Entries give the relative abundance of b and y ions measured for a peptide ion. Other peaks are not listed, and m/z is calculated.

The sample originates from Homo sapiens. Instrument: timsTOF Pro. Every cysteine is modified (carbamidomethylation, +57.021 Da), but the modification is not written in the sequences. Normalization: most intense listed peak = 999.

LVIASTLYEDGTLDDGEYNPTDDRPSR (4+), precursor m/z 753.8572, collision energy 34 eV
326.244 : 451 (b3)
359.204 : 474 (y3)
373.183 : 765 (y6^2+)
397.281 : 388 (b4)
472.233 : 457 (y8^2+)
484.313 : 291 (b5)
515.305 : 234 (y4)
529.255 : 565 (y9^2+)
585.361 : 274 (b6)
610.786 : 531 (y10^2+)
630.332 : 382 (y5)
675.308 : 137 (y11^2+)
698.445 : 245 (b7)
703.818 : 862 (y12^2+)
745.359 : 599 (y6)
761.332 : 394 (y13^2+)
818.845 : 999 (y14^2+)
861.508 : 445 (b8)
875.387 : 508 (y15^2+)
925.911 : 468 (y16^2+)
943.459 : 468 (y8)
954.422 : 845 (y17^2+)
1011.935 : 400 (y18^2+)
1076.457 : 685 (y19^2+)
1105.578 : 377 (b10)
1157.988 : 554 (y20^2+)
1263.647 : 51 (b12)
1265.054 : 108 (y22^2+)
1349.608 : 400 (y11)

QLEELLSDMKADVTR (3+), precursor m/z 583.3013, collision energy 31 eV
371.193 : 258 (b3)
375.235 : 436 (y3)
410.721 : 550 (y7^2+)
468.234 : 279 (y8^2+)
490.262 : 322 (y4)
511.750 : 398 (y9^2+)
561.299 : 999 (y5)
568.292 : 390 (y10^2+)
613.319 : 377 (b5)
624.834 : 385 (y11^2+)
689.356 : 229 (y12^2+)
689.394 : 923 (y6)
753.877 : 707 (y13^2+)
813.435 : 233 (b7)
820.435 : 631 (y7)
935.461 : 347 (y8)
1022.494 : 461 (y9)
1135.578 : 224 (y10)

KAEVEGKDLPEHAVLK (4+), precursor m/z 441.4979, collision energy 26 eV
260.197 : 922 (y2)
284.184 : 749 (y5^2+)
307.661 : 122 (b6^2+)
329.182 : 237 (b3)
397.232 : 602 (y7^2+)
430.302 : 570 (y4)
453.774 : 999 (y8^2+)
485.764 : 442 (b9^2+)
511.287 : 653 (y9^2+)
557.293 : 455 (b5)
567.361 : 288 (y5)
598.812 : 371 (b11^2+)
603.846 : 544 (y11^2+)
614.314 : 493 (b6)
667.341 : 455 (b12^2+)
696.404 : 141 (y6)
752.394 : 570 (b14^2+)
793.457 : 429 (y7)
857.436 : 327 (b8)
906.541 : 538 (y8)

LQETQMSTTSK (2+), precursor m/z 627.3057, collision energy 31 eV
242.150 : 999 (b2)
335.193 : 400 (y3)
371.193 : 616 (b3)
436.240 : 392 (y4)
472.240 : 543 (b4)
523.272 : 695 (y5)
600.299 : 895 (b5)
654.313 : 743 (y6)
782.371 : 631 (y7)
883.419 : 607 (y8)
1012.462 : 456 (y9)
1107.499 : 743 (b10)
1140.520 : 416 (y10)

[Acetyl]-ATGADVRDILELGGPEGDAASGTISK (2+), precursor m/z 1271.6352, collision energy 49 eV
347.229 : 921 (y3)
505.298 : 999 (y5)
557.257 : 577 (b6)
592.330 : 749 (y6)
734.404 : 344 (y8)
1189.570 : 525 (y13)
1246.591 : 362 (y14)
1296.679 : 267 (b12)
1410.722 : 379 (b14)

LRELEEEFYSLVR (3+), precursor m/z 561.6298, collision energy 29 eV
387.271 : 560 (y3)
392.721 : 363 (y6^2+)
399.235 : 356 (b3)
450.227 : 840 (b7^2+)
474.303 : 999 (y4)
512.319 : 808 (b4)
637.367 : 859 (y5)
641.362 : 261 (b5)
770.404 : 465 (b6)
784.435 : 751 (y6)
899.447 : 344 (b7)
913.478 : 127 (y7)
1046.515 : 643 (b8)

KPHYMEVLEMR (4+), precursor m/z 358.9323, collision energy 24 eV
226.155 : 999 (b2)
306.159 : 340 (y2)
363.214 : 452 (b3)
393.684 : 553 (b6^2+)
435.202 : 654 (y3)
443.218 : 569 (b7^2+)
526.277 : 584 (b4)
548.286 : 632 (y4)
604.284 : 659 (y9^2+)
657.318 : 175 (b5)
786.360 : 282 (b6)

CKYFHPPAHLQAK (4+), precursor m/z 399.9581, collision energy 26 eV
218.150 : 999 (y2)
289.133 : 288 (b2)
298.679 : 805 (y5^2+)
431.251 : 59 (y8^2+)
452.196 : 905 (b3)
459.293 : 511 (y4)
596.352 : 288 (y5)
599.265 : 282 (b4)
667.389 : 282 (y6)
736.324 : 300 (b5)
833.376 : 59 (b6)

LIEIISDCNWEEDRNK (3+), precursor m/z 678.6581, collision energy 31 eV
227.175 : 703 (b2)
356.218 : 476 (b3)
417.257 : 302 (y3)
469.302 : 389 (b4)
532.284 : 197 (y4)
545.749 : 552 (y8^2+)
582.386 : 232 (b5)
625.765 : 598 (y9^2+)
661.326 : 139 (y5)
683.278 : 320 (y10^2+)
726.794 : 430 (y11^2+)
783.336 : 639 (y12^2+)
784.445 : 314 (b7)
790.369 : 395 (y6)
839.878 : 389 (y13^2+)
904.399 : 999 (y14^2+)
960.941 : 331 (y15^2+)
1090.491 : 261 (y8)

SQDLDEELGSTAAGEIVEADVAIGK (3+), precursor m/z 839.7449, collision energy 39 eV
317.218 : 402 (y3)
331.125 : 495 (b3)
388.255 : 186 (y4)
444.209 : 254 (b4)
487.324 : 457 (y5)
507.795 : 237 (y10^2+)
559.236 : 322 (b5)
602.351 : 241 (y6)
673.388 : 656 (y7)
688.278 : 487 (b6)
802.430 : 385 (y8)
817.321 : 470 (b7)
901.499 : 999 (y9)
930.405 : 174 (b8)
987.427 : 89 (b9)
1014.583 : 296 (y10)
1074.459 : 229 (b10)
1175.506 : 135 (b11)
1200.647 : 237 (y12)
1246.543 : 229 (b12)
1317.580 : 157 (b13)
1342.721 : 135 (y14)

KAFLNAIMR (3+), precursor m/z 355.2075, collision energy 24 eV
306.159 : 920 (y2)
347.208 : 328 (b3)
419.243 : 892 (y3)
460.292 : 435 (b4)
490.281 : 557 (y4)
574.335 : 999 (b5)
604.324 : 335 (y5)
645.372 : 528 (b6)

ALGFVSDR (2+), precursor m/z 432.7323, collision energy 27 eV
242.150 : 279 (b3)
290.146 : 206 (y2)
377.178 : 307 (y3)
476.246 : 452 (y4)
623.315 : 252 (y5)
680.336 : 999 (y6)
793.420 : 225 (y7)